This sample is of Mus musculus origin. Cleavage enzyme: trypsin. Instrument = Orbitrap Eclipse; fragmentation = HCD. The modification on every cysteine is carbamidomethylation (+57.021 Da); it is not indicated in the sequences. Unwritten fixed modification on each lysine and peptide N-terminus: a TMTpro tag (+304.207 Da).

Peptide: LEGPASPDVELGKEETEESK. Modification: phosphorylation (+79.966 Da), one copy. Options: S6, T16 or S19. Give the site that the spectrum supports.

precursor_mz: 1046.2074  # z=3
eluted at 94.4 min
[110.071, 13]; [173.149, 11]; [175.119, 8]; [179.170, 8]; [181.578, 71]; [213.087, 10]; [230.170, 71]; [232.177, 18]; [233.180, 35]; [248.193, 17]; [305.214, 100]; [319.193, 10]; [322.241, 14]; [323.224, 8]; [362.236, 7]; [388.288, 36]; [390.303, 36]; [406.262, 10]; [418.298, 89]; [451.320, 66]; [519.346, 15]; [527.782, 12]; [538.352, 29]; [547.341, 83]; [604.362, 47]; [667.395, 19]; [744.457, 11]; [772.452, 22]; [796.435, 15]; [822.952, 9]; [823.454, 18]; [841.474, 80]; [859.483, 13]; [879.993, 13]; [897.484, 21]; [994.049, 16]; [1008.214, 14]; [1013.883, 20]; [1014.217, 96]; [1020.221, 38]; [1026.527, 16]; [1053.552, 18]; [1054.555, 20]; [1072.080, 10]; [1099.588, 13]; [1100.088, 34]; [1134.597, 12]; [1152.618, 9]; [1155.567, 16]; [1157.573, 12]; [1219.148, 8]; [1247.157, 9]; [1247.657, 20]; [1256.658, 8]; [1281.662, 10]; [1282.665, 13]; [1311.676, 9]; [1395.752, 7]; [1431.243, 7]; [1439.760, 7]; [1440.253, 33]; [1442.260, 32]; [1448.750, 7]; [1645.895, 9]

What is seen for y5+ at 897.484, y6+ at 1026.527 and y7+ at 1155.567 fits S6 and does not fit T16. S6 fits y2+ at 538.352, y3+ at 667.395 and y5+ at 897.484; the alternative, S19, fails to. The residue carrying it is S6: LEGPAS[Phospho]PDVELGKEETEESK.

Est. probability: 0.99
Fragment annotation: intact tag 305.214, a1+ 390.303, b1+ 418.298, y1+ 451.320, a2+ 519.346, y2+ 538.352, b2+ 547.341, b3+ 604.362, y3+ 667.395, a5+ 744.457, b5+ 772.452, y4+ 796.435, y9++ 822.952, y9++ isotope 823.454, b6-H3PO4+ 841.474, y5+ 897.484, y6+ 1026.527, b8-H3PO4+ 1053.552, b8-H3PO4+ isotope 1054.555, y14++ 1099.588, b9-H3PO4+ 1152.618, y7+ 1155.567, b10-H3PO4+ 1281.662, b10-H3PO4+ isotope 1282.665